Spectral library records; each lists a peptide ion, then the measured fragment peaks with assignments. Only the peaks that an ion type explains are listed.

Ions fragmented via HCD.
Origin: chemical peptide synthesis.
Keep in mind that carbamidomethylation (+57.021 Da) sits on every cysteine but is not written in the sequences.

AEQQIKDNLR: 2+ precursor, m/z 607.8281
<peaks>
pk 101.070 121 [immonium Q]
pk 173.092 139 [a2+]
pk 175.118 226 [y1+]
pk 201.087 216 [b2+]
pk 257.124 220 [int QQ]
pk 288.203 88 [y2+]
pk 329.143 198 [b3+]
pk 402.245 262 [y3+]
pk 434.751 94 [y7-H2O++]
pk 443.760 96 [y7++]
pk 457.205 346 [b4+]
pk 498.783 538 [y8-H2O++]
pk 499.277 885 [y8-NH3++]
pk 507.789 1000 [y8++]
pk 517.272 443 [y4+]
pk 542.295 70 [a5+]
pk 563.305 142 [y9-H2O++]
pk 570.289 261 [b5+]
pk 572.309 297 [y9++]
pk 598.815 375 [parent-H2O++]
pk 599.313 919 [parent-NH3++]
pk 645.368 797 [y5+]
pk 758.450 606 [y6+]
pk 813.412 178 [b7+]
pk 869.476 80 [y7-NH3+]
pk 886.510 414 [y7+]
pk 997.531 56 [y8-NH3+]
pk 1014.576 216 [y8+]
pk 1040.525 84 [b9+]
</peaks>
Confidence in the match: high, 99%

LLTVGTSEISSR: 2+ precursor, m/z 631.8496
<peaks>
pk 173.128 40 [int TV-CO]
pk 175.118 19 [y1+]
pk 199.180 211 [a2+]
pk 201.123 64 [int TV]
pk 227.175 293 [b2+]
pk 262.151 37 [y2+]
pk 310.212 76 [b3-H2O+]
pk 328.222 206 [b3+]
pk 349.182 66 [y3+]
pk 359.193 11 [int TVGT]
pk 399.296 43 [a4+]
pk 409.279 207 [b4-H2O+]
pk 427.289 72 [b4+]
pk 459.236 11 [y9-H2O++]
pk 462.266 62 [y4+]
pk 466.301 35 [b5-H2O+]
pk 468.240 24 [y9++]
pk 484.313 39 [b5+]
pk 509.760 131 [y10-H2O++]
pk 518.766 433 [y10++]
pk 566.301 28 [y11-H2O++]
pk 567.346 31 [b6-H2O+]
pk 575.308 56 [y11++]
pk 585.358 26 [b6+]
pk 591.308 50 [y5+]
pk 622.844 1000 [parent-H2O++]
pk 654.382 14 [b7-H2O+]
pk 672.392 12 [b7+]
pk 678.340 124 [y6+]
pk 779.387 156 [y7+]
pk 783.417 13 [b8-H2O+]
pk 801.436 17 [b8+]
pk 818.396 39 [y8-H2O+]
pk 836.409 679 [y8+]
pk 896.502 13 [b9-H2O+]
pk 914.518 13 [b9+]
pk 917.474 11 [y9-H2O+]
pk 935.477 237 [y9+]
pk 1018.515 32 [y10-H2O+]
pk 1036.524 471 [y10+]
pk 1149.606 17 [y11+]
</peaks>
Confidence in the match: high, 99%

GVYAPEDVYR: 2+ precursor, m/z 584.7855
<peaks>
pk 129.102 135 [a2+]
pk 136.076 384 [immonium Y]
pk 157.097 58 [b2+]
pk 175.119 18 [y1+]
pk 207.113 73 [int YA-CO]
pk 235.108 81 [int YA]
pk 302.149 12 [b3-H2O+]
pk 320.160 391 [b3+]
pk 338.182 12 [y2+]
pk 389.690 542 [y6++]
pk 425.208 58 [y7++]
pk 437.250 36 [y3+]
pk 506.740 16 [y8++]
pk 552.278 42 [y4+]
pk 681.322 30 [y5+]
pk 778.373 1000 [y6+]
pk 849.410 260 [y7+]
pk 1012.474 203 [y8+]
</peaks>
Confidence in the match: high, 99%

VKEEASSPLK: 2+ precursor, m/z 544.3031
<peaks>
pk 129.102 698 [y1-H2O+]
pk 130.086 17 [y1-NH3+]
pk 147.113 77 [y1+]
pk 211.144 20 [b2-NH3+]
pk 228.171 299 [b2+]
pk 339.202 18 [b3-H2O+]
pk 357.212 82 [b3+]
pk 357.251 62 [y3+]
pk 444.281 42 [y4+]
pk 485.766 14 [y9-H2O++]
pk 486.259 61 [b4+]
pk 494.769 608 [y9++]
pk 529.298 11 [a5+]
pk 531.314 75 [y5+]
pk 535.300 120 [parent-H2O++]
pk 557.293 23 [b5+]
pk 602.351 120 [y6+]
pk 644.323 16 [b6+]
pk 731.392 217 [y7+]
pk 842.426 59 [y8-H2O+]
pk 860.436 1000 [y8+]
pk 941.492 60 [b9+]
pk 988.537 28 [y9+]
</peaks>
Confidence in the match: high, 99%

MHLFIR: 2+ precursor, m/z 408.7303
<peaks>
pk 104.053 81 [immonium M]
pk 110.071 48 [immonium H]
pk 120.080 12 [immonium F]
pk 158.091 12 [y1-NH3+]
pk 175.119 70 [y1+]
pk 241.111 129 [a2+]
pk 251.149 19 [int HL]
pk 269.106 741 [b2+]
pk 271.176 21 [y2-NH3+]
pk 288.203 37 [y2+]
pk 343.210 848 [y5++]
pk 382.189 149 [b3+]
pk 399.724 40 [parent-H2O++]
pk 400.221 45 [parent-NH3++]
pk 435.270 265 [y3+]
pk 548.354 1000 [y4+]
pk 642.335 12 [b5+]
pk 685.413 257 [y5+]
</peaks>
Confidence in the match: high, 98%